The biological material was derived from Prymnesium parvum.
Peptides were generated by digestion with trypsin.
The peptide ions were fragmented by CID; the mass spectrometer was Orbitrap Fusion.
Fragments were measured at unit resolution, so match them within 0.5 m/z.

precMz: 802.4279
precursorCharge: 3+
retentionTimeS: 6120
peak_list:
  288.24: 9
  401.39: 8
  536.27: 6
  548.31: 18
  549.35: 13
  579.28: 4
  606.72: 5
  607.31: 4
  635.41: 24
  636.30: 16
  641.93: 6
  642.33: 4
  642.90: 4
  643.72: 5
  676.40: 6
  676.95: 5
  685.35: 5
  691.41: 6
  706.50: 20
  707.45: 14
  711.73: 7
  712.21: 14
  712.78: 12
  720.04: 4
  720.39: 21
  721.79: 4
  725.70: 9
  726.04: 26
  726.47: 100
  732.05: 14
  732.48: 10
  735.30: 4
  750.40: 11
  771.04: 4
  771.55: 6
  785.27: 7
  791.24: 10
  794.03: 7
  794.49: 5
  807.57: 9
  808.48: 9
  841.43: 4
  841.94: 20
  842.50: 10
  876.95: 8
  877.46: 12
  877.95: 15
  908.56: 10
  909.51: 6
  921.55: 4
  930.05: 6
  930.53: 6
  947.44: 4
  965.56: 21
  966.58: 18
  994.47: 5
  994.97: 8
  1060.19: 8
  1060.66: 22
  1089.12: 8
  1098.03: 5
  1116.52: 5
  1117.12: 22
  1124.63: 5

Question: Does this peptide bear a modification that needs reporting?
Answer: No, nothing to report.

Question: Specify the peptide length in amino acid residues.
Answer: Length: 23 residues.

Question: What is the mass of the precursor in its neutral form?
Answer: 2404.262 Da = 3 × (m/z − 1.00728).

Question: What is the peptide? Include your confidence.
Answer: LVPPQGVQYTQASAGTTASFLLR
Assignment confidence: 99%
Could also be: none

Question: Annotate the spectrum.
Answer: y2 = 288.24; y3 = 401.39; y4 = 548.31; y5 = 635.41; y6 = 706.50; y7 = 807.57; y8 = 908.56; y9 = 965.56; y15 2+ = 794.03; b7 = 691.41; b12 2+ = 641.93; b13 2+ = 685.35; b13-H2O 2+ = 676.40; b17-H2O 2+ = 841.43; b18-H2O 2+ = 876.95; y8 isotope = 909.51

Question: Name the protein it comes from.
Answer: Uncharacterized protein (AB1Y20_004177, A0AB34J760), residues 37 to 59.